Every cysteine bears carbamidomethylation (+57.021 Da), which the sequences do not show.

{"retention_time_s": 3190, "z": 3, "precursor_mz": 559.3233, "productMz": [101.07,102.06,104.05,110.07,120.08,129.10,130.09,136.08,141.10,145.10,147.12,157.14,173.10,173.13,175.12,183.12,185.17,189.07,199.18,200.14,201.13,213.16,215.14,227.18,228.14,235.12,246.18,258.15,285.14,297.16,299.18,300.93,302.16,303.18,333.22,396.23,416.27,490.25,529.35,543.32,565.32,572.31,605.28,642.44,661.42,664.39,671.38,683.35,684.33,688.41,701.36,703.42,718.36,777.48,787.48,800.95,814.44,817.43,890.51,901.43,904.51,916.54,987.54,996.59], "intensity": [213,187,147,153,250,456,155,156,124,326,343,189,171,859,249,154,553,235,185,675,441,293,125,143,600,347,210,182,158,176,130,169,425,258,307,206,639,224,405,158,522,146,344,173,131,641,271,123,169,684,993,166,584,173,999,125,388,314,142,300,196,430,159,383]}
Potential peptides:
- NLAPHFPEQLIIAGR 99%
Modifications: none
Elemental formula: C77H122N22O20
Calculated mass: 1674.9206 Da
Backbone bonds with an ion: 9 of 14
Order taken from the database: N1-L2, H5-F6, P7-Q9, A13-G14
Ion assignments:
ion	m/z
imm(Q)	101.07
imm(E)	102.06
imm(H)	110.07
imm(F)	120.08
y1	175.12
a2	200.14
b2	228.14
b3	299.18
y3	303.18
b4	396.23
y4	416.27
y5	529.35
y6	642.44
y9	996.59
Likely co-fragmented peptide: TAGDKLDEAIVNYIR/3 at m/z 559.97, with b2 173.10, y4 565.32, y5 664.39, b7 701.36, y6 777.48

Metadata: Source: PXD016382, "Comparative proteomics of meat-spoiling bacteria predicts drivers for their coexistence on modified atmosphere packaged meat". Recorded for this sample: material: bacterial cells; medium: meat simulation medium; time: exponential growth phase. Enzyme: trypsin. The instrument was Q Exactive HF-X, and the fragmentation method was HCD.